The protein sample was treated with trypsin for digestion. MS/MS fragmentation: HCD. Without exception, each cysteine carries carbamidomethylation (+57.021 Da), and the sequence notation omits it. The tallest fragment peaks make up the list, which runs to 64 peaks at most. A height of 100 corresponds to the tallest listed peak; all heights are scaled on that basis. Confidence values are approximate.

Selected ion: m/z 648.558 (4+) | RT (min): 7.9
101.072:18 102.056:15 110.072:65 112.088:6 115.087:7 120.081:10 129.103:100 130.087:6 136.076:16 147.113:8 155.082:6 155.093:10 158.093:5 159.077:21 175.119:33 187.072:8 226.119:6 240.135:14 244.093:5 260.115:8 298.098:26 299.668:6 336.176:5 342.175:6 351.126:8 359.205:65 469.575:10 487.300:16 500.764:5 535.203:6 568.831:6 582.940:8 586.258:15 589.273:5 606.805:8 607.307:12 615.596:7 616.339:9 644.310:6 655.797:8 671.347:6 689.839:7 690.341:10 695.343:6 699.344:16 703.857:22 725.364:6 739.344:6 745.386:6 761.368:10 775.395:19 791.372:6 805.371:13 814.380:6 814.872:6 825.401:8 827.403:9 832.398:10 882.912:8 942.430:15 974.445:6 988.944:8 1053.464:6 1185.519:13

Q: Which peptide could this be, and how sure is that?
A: DAQRDLQDQDYRTGPSEEKPSR
How sure: secure
Other candidates: nothing close

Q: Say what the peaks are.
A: 175.119 y(1) | 359.205 y(3) | 487.300 y(4) | 616.339 y(5) | 745.386 y(6) | 703.857 y(12)++ | 469.575 y(12)+++ | 761.368 y(13)++ | 825.401 y(14)++ | 882.912 y(15)++ | 187.072 b(2) | 586.258 b(5) | 699.344 b(6) | 827.403 b(7) | 942.430 b(8) | 1185.519 b(10) | 158.093 y(1)-NH3 | 342.175 y(3)-NH3 | 299.668 y(5)-H2O++ | 695.343 y(12)-NH3++ | 1053.464 b(9)-NH3 | 159.077 a(2) | 671.347 a(6) | 155.082 internal GP | 244.093 internal QD | 101.072 imm(Q) | 102.056 imm(E) | 112.088 imm(R-NH3) | 136.076 imm(Y)